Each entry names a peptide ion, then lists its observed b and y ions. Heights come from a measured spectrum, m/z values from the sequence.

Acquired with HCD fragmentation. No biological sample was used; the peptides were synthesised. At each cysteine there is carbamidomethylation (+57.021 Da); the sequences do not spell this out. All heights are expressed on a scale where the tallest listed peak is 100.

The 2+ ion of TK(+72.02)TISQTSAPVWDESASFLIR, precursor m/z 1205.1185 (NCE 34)
175.119/19 "y(1)"
288.203/6 "y(2)"
302.171/50 "b(2)"
401.287/6 "y(3)"
403.219/56 "b(3)"
516.303/5 "b(4)"
548.355/4 "y(4)"
603.335/4 "b(5)"
635.388/7 "y(5)"
706.425/6 "y(6)"
793.457/15 "y(7)"
832.441/2 "b(7)"
922.499/29 "y(8)"
1037.526/16 "y(9)"
1223.605/18 "y(10)"
1322.674/5 "y(11)"
1419.727/100 "y(12)"
1490.764/22 "y(13)"
1577.796/30 "y(14)"
1678.844/21 "y(15)"
1806.902/6 "y(16)"
1893.934/13 "y(17)"

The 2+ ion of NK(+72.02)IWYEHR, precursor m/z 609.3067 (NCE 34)
175.119/49 "y(1)"
312.178/35 "y(2)"
315.166/100 "b(2)"
428.250/25 "b(3)"
441.220/12 "y(3)"
604.284/34 "y(4)"
790.363/89 "y(5)"

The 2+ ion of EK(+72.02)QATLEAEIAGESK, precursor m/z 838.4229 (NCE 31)
147.113/58 "y(1)"
234.145/50 "y(2)"
330.166/100 "b(2)"
363.187/9 "y(3)"
367.190/4 "y(7)²⁺"
402.709/6 "y(8)²⁺"
420.209/49 "y(4)"
458.225/44 "b(3)"
467.230/21 "y(9)²⁺"
491.246/75 "y(5)"
604.330/43 "y(6)"
630.309/4 "b(5)"
657.333/33 "b(12)²⁺"
673.844/4 "y(13)²⁺"
733.373/38 "y(7)"
743.393/3 "b(6)"
804.410/45 "y(8)"
872.436/12 "b(7)"
933.452/70 "y(9)"
943.473/2 "b(8)"
1046.536/40 "y(10)"
1072.516/1 "b(9)"
1147.584/54 "y(11)"
1218.621/68 "y(12)"
1346.680/49 "y(13)"

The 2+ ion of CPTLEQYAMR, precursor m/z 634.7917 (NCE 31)
175.119/23 "y(1)"
258.091/36 "b(2)"
306.159/12 "y(2)"
359.138/34 "b(3)"
377.197/11 "y(3)"
455.726/1 "y(7)²⁺"
472.222/2 "b(4)"
506.250/12 "y(8)²⁺"
540.260/14 "y(4)"
554.776/21 "y(9)²⁺"
601.265/13 "b(5)"
668.318/40 "y(5)"
729.324/2 "b(6)"
797.361/100 "y(6)"
892.387/1 "b(7)"
910.445/49 "y(7)"
963.424/1 "b(8)"
1011.493/59 "y(8)"
1108.546/9 "y(9)"

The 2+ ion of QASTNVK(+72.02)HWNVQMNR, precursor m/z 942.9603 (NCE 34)
175.119/24 "y(1)"
200.103/13 "b(2)"
287.135/7 "b(3)"
289.162/6 "y(2)"
420.202/9 "y(3)"
502.226/4 "b(5)"
542.759/8 "y(8)²⁺"
548.261/27 "y(4)"
601.294/28 "b(6)"
647.329/18 "y(5)"
692.351/6 "y(10)²⁺"
761.372/53 "y(6)"
801.410/6 "b(7)"
843.412/8 "y(13)²⁺"
947.452/81 "y(7)"
1084.510/100 "y(8)"
1238.591/5 "b(10)"
1284.627/62 "y(9)"
1383.695/16 "y(10)"
1497.738/10 "y(11)"
1685.818/8 "y(13)"

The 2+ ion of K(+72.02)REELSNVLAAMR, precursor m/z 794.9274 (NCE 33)
175.119/100 "y(1)"
357.224/8 "b(2)"
448.234/5 "y(4)"
465.238/6 "b(7)²⁺"
514.772/6 "b(8)²⁺"
561.318/9 "y(5)"
615.310/10 "b(4)"
774.429/6 "y(7)"
861.461/19 "y(8)"
929.469/16 "b(7)"
974.545/9 "y(9)"
1028.537/14 "b(8)"
1103.588/11 "y(10)"
1141.621/6 "b(9)"
1212.658/13 "b(10)"
1232.630/16 "y(11)"
1283.695/9 "b(11)"

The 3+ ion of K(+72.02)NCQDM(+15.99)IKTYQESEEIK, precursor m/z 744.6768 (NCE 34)
147.113/100 "y(1)"
260.197/79 "y(2)"
389.239/23 "y(3)"
489.705/26 "b(7)²⁺"

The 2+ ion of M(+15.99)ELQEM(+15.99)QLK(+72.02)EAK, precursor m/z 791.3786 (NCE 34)
147.113/30 "y(1)"
218.150/30 "y(2)"
277.085/89 "b(2)"
347.193/26 "y(3)"
390.169/100 "b(3)"
518.228/12 "b(4)"
547.309/54 "y(4)"
647.271/6 "b(5)"
660.393/27 "y(5)"
788.451/16 "y(6)"
794.306/6 "b(6)"
935.487/19 "y(7)"
1064.529/36 "y(8)"
1192.588/44 "y(9)"
1305.672/17 "y(10)"

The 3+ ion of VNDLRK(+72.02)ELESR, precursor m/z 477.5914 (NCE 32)
175.119/100 "y(1)"
214.119/31 "b(2)"
252.642/1 "y(4)²⁺"
262.151/30 "y(2)"
329.146/8 "b(3)"
391.194/9 "y(3)"
464.248/5 "b(7)²⁺"
495.272/6 "y(7)²⁺"
504.278/9 "y(4)"
551.814/17 "y(8)²⁺"
598.331/12 "b(5)"
609.328/27 "y(9)²⁺"
633.320/5 "y(5)"
666.349/56 "y(10)²⁺"
833.436/4 "y(6)"
927.489/2 "b(7)"
1040.573/3 "b(8)"

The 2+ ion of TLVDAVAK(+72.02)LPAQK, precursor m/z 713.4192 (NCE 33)
147.113/55 "y(1)"
215.139/46 "b(2)"
314.207/26 "b(3)"
429.234/32 "b(4)"
443.261/5 "y(4)"
500.271/73 "b(5)"
599.340/100 "b(6)"
670.377/81 "b(7)"
870.493/16 "b(8)"

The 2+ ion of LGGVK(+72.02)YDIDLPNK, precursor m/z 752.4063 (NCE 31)
147.113/9 "y(1)"
171.113/14 "b(2)"
228.134/42 "b(3)"
261.156/12 "y(2)"
327.203/11 "b(4)"
358.208/100 "y(3)"
471.293/29 "y(4)"
527.319/10 "b(5)"
573.806/2 "b(10)²⁺"
586.320/16 "y(5)"
589.309/9 "y(9)²⁺"
638.843/1 "y(10)²⁺"
690.382/2 "b(6)"
699.404/10 "y(6)"
805.409/3 "b(7)"
814.430/26 "y(7)"
918.493/1 "b(8)"
977.494/56 "y(8)"
1033.520/7 "b(9)"
1146.604/13 "b(10)"
1177.610/26 "y(9)"
1243.657/1 "b(11)"
1276.678/2 "y(10)"
1333.700/2 "y(11)"
1357.700/1 "b(12)"
1390.721/3 "y(12)"